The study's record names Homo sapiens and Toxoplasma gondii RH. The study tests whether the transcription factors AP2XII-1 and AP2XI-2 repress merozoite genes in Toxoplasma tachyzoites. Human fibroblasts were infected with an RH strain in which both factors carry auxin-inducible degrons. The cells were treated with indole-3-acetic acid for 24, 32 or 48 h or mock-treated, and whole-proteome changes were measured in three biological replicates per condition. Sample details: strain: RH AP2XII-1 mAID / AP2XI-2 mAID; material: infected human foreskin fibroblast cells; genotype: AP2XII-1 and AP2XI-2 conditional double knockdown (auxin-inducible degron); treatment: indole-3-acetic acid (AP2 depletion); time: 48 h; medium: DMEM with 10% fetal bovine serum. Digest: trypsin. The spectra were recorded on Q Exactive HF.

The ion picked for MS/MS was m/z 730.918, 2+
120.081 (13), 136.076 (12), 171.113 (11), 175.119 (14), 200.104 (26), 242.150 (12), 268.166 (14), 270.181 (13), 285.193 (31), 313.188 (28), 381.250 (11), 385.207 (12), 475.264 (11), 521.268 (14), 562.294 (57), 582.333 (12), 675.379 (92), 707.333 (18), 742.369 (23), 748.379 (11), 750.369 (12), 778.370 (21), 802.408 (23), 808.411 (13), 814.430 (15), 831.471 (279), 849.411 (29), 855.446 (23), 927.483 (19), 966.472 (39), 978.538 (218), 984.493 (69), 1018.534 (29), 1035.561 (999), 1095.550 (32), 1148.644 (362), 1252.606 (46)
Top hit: AGALLGFGVLSSNVR
Chance of being right: 0.99
Other possibilities: none found
Share of listed intensity explained: 81%
Backbone bonds with an ion: 9 of 14
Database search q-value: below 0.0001
Observed mass: 1459.821 Da
Annotation:
120.081 13 Imm-F
136.076 12 ?
171.113 11 ?
175.119 14 y1
200.104 26 b3
242.150 12 internal GAL
268.166 14 ?
270.181 13 ?
285.193 31 a4
313.188 28 b4
381.250 11 ?
385.207 12 ?
475.264 11 y4
521.268 14 ?
562.294 57 y5
582.333 12 ?
675.379 92 y6
707.333 18 ?
742.369 23 ?
748.379 11 ?
750.369 12 ?
778.370 21 ?
802.408 23 ?
808.411 13 ?
814.430 15 ?
831.471 279 y8
849.411 29 ?
855.446 23 ?
927.483 19 ?
966.472 39 ?
978.538 218 y9
984.493 69 ?
1018.534 29 y10-NH3
1035.561 999 y10
1095.550 32 ?
1148.644 362 y11
1252.606 46 ?
Further peaks fit a co-eluting peptide: VAVLGIC(cam)YGM(ox)QEIC(cam)HALGGK, 3+, precursor 731.36. Ions: b2 171.11, b3 270.18, y6 582.33, y7 742.37, y9 984.49